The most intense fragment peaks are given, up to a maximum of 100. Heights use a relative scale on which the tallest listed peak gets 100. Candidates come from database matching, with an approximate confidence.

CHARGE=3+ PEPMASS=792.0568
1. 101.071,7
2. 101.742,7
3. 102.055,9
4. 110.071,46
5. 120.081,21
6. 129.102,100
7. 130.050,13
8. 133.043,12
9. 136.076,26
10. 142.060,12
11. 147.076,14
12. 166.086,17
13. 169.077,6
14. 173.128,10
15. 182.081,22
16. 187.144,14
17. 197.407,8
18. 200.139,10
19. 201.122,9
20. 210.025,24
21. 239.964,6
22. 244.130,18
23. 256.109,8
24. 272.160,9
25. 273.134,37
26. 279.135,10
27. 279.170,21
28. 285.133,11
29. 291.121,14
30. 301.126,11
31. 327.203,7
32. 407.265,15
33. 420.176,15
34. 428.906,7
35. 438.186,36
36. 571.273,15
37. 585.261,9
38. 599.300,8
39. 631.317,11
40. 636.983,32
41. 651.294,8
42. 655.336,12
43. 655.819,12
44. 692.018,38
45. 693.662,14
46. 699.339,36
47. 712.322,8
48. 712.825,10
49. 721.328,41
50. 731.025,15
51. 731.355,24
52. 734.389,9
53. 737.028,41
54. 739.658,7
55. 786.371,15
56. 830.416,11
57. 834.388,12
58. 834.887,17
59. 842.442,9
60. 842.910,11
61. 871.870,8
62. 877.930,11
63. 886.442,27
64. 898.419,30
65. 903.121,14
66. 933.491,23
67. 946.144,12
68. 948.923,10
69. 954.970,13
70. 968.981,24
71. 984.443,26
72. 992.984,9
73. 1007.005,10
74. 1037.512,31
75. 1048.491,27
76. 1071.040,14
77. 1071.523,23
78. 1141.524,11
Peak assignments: {"166.086": "y1+ +F", "279.170": "y2+ +L", "407.265": "y3+ +K", "933.491": "y8+", "968.981": "y16++", "1037.512": "y17++ +H", "301.126": "b2+ +NW", "438.186": "b3+ +H", "585.261": "b4+ +F", "721.328": "b11++", "898.419": "b14++ +PQE", "948.923": "b15++ +T", "984.443": "b16++ +A", "1048.491": "b17++ +K", "886.442": "y15-H2O++", "420.176": "b3-H2O+", "712.322": "b11-H2O++", "712.825": "b11-NH3++", "273.134": "a2+", "786.371": "p-NH3+++", "655.336": "int. PQETAK", "101.071": "immonium Q", "102.055": "immonium E", "110.071": "immonium H", "120.081": "immonium F"}
Assignment: NWHFEVNDRKDPQETAKLF
Posterior probability: 99%
PTMs: none; Formula: C107H156N30O32; Calculated mass: 2373.1502 Da; From protein: Major vault protein (MVP, Q14764); Species: Homo sapiens; Observed mass: 2373.149 Da

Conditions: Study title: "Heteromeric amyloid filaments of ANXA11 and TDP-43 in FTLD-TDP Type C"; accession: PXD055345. The sample is from Homo sapiens. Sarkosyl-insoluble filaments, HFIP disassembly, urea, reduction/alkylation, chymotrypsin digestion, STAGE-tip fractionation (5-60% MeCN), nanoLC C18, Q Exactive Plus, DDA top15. Sample conditions: material: prefrontal cortex, sarkosyl-insoluble filament extract; clinical group: FTLD-TDP type C; extract: sarkosyl-insoluble, chymotrypsin digest; fraction: 1. Enzyme: chymotrypsin. The instrument in this experiment was Q Exactive Plus; ions were fragmented by HCD.